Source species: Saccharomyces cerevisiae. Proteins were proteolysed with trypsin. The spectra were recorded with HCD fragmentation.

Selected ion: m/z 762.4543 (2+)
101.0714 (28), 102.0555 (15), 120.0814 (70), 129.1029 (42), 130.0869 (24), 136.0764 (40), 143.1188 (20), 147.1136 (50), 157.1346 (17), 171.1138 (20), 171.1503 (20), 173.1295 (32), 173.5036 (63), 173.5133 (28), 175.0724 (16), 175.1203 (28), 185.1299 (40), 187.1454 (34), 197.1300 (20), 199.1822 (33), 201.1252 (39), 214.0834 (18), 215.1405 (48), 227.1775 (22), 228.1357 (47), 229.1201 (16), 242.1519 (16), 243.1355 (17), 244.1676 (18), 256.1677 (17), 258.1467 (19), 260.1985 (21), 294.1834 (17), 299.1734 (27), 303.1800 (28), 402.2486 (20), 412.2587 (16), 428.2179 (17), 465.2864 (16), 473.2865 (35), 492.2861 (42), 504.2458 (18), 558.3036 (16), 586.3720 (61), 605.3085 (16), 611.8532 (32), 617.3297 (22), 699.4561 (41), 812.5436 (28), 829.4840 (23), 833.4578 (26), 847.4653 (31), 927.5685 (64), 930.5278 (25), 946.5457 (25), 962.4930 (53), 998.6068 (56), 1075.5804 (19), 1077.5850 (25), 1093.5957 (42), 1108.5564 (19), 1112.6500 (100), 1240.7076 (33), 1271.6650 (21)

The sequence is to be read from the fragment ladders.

The 2+ precursor ion, m/z 762.4543, has neutral mass 1522.894 Da.

The y ladder begins at 19.018 (water plus a proton) and is read from the C-terminus:
y1 175.1203: +156.1025 = R
y(n) 303.1800: +128.0597 = maybe Q, or A + G; order not shown
y(n) 402.2486: +99.0686 = V
y(n) 473.2865: +71.0379 = A
y(n) 586.3720: +113.0855 = L/I
y(n) 699.4561: +113.0841 = L/I
y(n) 812.5436: +113.0875 = L/I
y(n) 927.5685: +115.0249 = D
y(n) 998.6068: +71.0383 = A
y(n) 1112.6500: +114.0432 = N
y(n) 1240.7076: +128.0576 = Q
Gap from the last y ion to MH+: 283.19 = a gap (residues unknown)

b series (read from the N-terminus; start 1.007, a proton):
b2 185.1299: +184.1226 = maybe A + L/I; order not shown
b4 412.2587: +227.1288 = maybe A + R, or L/I + N, or Q + V; order not shown

Across the two ladders, b 185.1299 to the complement of y 1240.7076: 99.07 = V

These steps get as far as [184.1226 Da]VQNADLLLAV[128.0597 Da]R, leaving the gaps open. I and L are not distinguished.

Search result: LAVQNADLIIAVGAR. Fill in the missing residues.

184.1226 = LA (calculated 184.121)
128.0597 = GA (calculated 128.059)
The peptide's calculated mass is 1522.883 Da.

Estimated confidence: 0.99
Interpreted peaks: immonium Q = 101.07, a2 = 157.13, y1 = 175.12, b2 = 185.13, AVG internal = 228.14, AVQ internal = 299.17, y3 = 303.18, y4 = 402.25, b4 = 412.26, y5 = 473.29, y6 = 586.37, y12-H2O++ = 611.85, y7 = 699.46, y8 = 812.54, y9 = 927.57, y10 = 998.61, y11 = 1112.65, y12 = 1240.71